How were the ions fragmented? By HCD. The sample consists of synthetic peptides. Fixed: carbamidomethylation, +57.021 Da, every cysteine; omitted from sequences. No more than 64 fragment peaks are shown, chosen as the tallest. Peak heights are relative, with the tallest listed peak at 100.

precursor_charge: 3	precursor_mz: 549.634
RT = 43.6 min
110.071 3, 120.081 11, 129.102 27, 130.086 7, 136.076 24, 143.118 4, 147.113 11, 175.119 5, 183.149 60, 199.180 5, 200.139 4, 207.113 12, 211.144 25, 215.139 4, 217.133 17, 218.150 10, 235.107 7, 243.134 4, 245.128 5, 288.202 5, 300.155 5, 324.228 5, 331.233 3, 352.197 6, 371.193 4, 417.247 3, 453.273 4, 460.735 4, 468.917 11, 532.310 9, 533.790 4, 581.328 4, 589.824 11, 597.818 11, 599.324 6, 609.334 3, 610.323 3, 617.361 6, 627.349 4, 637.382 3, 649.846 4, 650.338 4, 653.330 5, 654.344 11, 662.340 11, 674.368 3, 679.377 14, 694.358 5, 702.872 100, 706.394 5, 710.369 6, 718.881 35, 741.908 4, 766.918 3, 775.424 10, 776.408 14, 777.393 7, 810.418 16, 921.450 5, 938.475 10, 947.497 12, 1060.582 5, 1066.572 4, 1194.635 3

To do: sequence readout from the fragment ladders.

The precursor m/z of 549.634 at charge 3+ translates to a neutral mass of 1645.880 Da.

y-ion series, C-terminus onward, starting at 19.018 (water plus a proton):
y1 147.113: +128.095 = K
y2 218.150: +71.037 = A
y3 331.233: +113.083 = L/I
y5 532.310: +201.077 = tentatively N + S, order unknown
y6 679.377: +147.067 = F
y7 810.418: +131.041 = M
y8 938.475: +128.057 = Q
y9 1066.572: +128.097 = K
y ion 1194.635: +128.063 = tentatively Q, or A + G, order unknown
Step from the final y ion to the whole peptide (MH+): 452.25 = a gap that this step does not resolve

The b ions, taken from the N-terminus, build up from a proton (1.007):
b2 211.144: +210.137 = tentatively L/I + P, order unknown
b3 324.228: +113.084 = L/I
b4 453.273: +129.045 = E
b ion 581.328: +128.055 = tentatively Q, or A + G, order unknown

From these steps alone: <gap 210.137>LE<gap 128.055>KQMF<gap 201.077>LAK. Read L as L or I.

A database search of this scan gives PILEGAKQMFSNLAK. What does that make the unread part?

210.137 = PI (calculated 210.137)
128.055 = GA (calculated 128.059)
201.077 = SN (calculated 201.075)
Its calculated mass is 1645.886 Da, and the precursor gives 1645.880.

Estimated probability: 0.99
Matched peaks:
imm(F): 120.081
y(1)-H2O: 129.102
y(1)-NH3: 130.086
y(1): 147.113
a(2): 183.149
y(2)-H2O: 200.139
int FS-CO: 207.113
b(2): 211.144
int LE-CO: 215.139
y(2): 218.150
int FS: 235.107
int LE: 243.134
int LEG: 300.155
b(3): 324.228
y(3): 331.233
int LEGA: 371.193
b(4): 453.273
y(8)-H2O 2+: 460.735
y(5): 532.310
y(9) 2+: 533.790
b(6): 581.328
y(11) 2+: 597.818
y(12)-H2O 2+: 653.330
y(12) 2+: 662.340
y(6): 679.377
y(13)-NH3 2+: 710.369
y(13) 2+: 718.881
y(14)-NH3 2+: 766.918
y(14) 2+: 775.424
y(7): 810.418
y(8)-NH3: 921.450
y(8): 938.475
y(9): 1066.572
y(11): 1194.635